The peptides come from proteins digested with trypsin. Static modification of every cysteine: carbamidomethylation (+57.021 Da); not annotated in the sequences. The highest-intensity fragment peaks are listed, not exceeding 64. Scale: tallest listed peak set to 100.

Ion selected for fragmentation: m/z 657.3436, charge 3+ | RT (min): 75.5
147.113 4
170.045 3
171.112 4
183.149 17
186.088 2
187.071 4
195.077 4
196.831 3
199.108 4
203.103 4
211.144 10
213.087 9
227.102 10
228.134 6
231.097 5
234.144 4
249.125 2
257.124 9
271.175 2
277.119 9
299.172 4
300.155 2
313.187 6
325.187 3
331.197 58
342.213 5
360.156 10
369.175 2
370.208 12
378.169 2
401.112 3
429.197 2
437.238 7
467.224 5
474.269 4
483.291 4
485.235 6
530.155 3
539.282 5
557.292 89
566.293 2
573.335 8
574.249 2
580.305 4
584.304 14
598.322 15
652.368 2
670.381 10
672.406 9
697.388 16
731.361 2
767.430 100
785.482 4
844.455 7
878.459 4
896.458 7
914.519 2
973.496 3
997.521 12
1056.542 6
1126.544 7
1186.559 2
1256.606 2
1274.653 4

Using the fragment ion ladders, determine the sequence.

The precursor m/z of 657.3436 at charge 3+ translates to a neutral mass of 1969.009 Da.

y fragments, read from the C-terminus, starting with one water and one proton (19.018):
y1 147.113: +128.095 = K
y2 234.144: +87.031 = S
y3 331.197: +97.053 = P
y5 557.292: +226.095 = possibly E + P (order not shown)
y6 670.381: +113.089 = L/I
y7 767.430: +97.049 = P
y9 997.521: +230.091 = possibly E + T, or M + V (order not shown)
The last y ion falls 972.50 short of MH+, which corresponds to a gap of unknown composition

The b series is read from the N-terminus and starts from a proton (1.007):
b2 171.112: +170.105 = possibly A + V, or G + L/I (order not shown)
b3 228.134: +57.022 = G
b4 299.172: +71.038 = A
b5 370.208: +71.036 = A
b6 483.291: +113.083 = L/I
b7 598.322: +115.031 = D
b8 697.388: +99.066 = V
b9 844.455: +147.067 = F
b10 973.496: +129.041 = E

That gives [gap 170.105]GAALDVFE[gap 230.091]PL[gap 226.095]PSK; these steps do not settle the rest. L = Leu or Ile.

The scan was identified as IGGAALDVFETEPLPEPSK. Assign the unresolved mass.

170.105: IG, 170.106 by calculation
230.091: TE, 230.090 by calculation
226.095: PE, 226.095 by calculation
Whole peptide: calculated 1969.004 Da, measured 1969.009.

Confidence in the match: 99%
Matched peaks:
y1	147.113
b2	171.112
internal PL-CO	183.149
internal GGA	186.088
internal EP-CO	199.108
internal ET-CO	203.103
internal PL	211.144
internal ET-H2O	213.087
internal EP	227.102
b3	228.134
internal ET	231.097
y2	234.144
internal FE-CO	249.125
internal GGAA	257.124
a4	271.175
internal FE	277.119
b4	299.172
internal ALD	300.155
y3-H2O	313.187
y3	331.197
a5	342.213
b5	370.208
internal EPLP	437.238
b6	483.291
y5-H2O	539.282
y5	557.292
b7-H2O	580.305
b7	598.322
y6-H2O	652.368
y6	670.381
b8	697.388
y7	767.430
b9	844.455
y8-H2O	878.459
b10	973.496
y9	997.521
b11-H2O	1056.542
y11-NH3	1256.606